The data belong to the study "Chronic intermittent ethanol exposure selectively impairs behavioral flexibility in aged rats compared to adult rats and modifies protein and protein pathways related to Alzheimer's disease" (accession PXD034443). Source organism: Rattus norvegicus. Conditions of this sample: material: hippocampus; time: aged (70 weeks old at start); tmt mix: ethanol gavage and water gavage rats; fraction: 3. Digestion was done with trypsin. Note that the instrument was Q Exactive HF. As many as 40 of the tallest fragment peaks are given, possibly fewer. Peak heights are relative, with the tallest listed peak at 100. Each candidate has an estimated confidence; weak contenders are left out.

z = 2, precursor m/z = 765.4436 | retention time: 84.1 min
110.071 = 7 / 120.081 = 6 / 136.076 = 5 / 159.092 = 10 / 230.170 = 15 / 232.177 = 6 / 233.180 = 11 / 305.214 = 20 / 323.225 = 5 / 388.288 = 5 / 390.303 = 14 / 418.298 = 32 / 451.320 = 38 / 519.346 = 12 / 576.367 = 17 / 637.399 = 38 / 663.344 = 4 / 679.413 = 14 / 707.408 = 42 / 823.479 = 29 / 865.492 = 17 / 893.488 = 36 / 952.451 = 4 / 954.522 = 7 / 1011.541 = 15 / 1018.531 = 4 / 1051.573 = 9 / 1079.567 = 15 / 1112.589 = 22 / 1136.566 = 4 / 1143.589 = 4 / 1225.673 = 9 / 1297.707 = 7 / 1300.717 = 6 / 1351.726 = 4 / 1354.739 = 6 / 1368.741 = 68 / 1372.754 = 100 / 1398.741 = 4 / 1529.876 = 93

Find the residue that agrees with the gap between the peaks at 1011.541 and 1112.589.
A residue mass of 101.048, that of threonine (T), matches the observed gap of 101.048.

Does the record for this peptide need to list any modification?
Yes. Modification(s): a TMTpro tag on the N-terminus and a TMTpro tag on K7.

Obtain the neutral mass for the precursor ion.
The expression (m/z − 1.00728) × 2 evaluates to 1528.873 Da.

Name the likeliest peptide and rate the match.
{"(tmtpro)-LTGMWWK(tmtpro)": "99%"}

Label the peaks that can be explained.
451.320 [y1], 637.399 [y2], 823.479 [y3], 954.522 [y4], 1011.541 [y5], 1112.589 [y6], 418.298 [b1], 519.346 [b2], 576.367 [b3], 707.408 [b4], 893.488 [b5], 1079.567 [b6], 390.303 [a1], 679.413 [a4], 865.492 [a5], 1051.573 [a6], 1529.876 [p], 159.092 [imm. W], 305.214 [intact tag]

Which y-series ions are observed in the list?
y1, y2, y3, y4, y5 and y6.

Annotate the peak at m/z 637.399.
The peak at m/z 637.399 comes from y2, that is, the last 2 residues (WK), charge 1+.

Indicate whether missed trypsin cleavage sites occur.
Zero missed sites.